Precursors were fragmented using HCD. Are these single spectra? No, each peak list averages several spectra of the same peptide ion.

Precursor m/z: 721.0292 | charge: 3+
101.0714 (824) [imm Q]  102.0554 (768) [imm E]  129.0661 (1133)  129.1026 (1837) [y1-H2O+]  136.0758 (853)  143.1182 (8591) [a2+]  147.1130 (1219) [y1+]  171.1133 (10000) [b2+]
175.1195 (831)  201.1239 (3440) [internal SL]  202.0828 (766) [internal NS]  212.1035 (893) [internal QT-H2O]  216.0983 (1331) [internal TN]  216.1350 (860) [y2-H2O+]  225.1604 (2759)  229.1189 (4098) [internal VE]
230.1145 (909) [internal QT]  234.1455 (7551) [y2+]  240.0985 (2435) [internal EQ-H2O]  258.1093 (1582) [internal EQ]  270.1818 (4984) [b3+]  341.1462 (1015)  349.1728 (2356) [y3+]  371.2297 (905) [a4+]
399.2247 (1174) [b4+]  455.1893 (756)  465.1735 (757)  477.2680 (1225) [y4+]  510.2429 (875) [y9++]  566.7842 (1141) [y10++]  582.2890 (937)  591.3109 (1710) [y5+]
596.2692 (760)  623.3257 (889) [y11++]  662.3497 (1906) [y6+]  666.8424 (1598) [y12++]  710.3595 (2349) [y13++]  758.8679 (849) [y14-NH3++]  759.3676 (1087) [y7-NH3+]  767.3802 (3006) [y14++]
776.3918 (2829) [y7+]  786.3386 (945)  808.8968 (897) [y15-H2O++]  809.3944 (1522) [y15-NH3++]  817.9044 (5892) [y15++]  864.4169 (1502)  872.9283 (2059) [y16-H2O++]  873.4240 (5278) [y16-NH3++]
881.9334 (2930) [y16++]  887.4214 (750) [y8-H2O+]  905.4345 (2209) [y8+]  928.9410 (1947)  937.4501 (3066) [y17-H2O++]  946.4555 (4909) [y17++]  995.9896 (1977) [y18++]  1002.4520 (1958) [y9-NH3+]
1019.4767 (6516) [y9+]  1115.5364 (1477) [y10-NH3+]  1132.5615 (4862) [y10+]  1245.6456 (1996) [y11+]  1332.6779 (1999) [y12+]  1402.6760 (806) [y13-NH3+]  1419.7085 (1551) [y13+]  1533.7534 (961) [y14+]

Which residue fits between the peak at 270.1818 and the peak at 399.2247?
The distance between the peaks is 129.0429, which fits the residue mass of glutamate (E), 129.0426.

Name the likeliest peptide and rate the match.
GLVEQTNSSLLNENANKDSK - high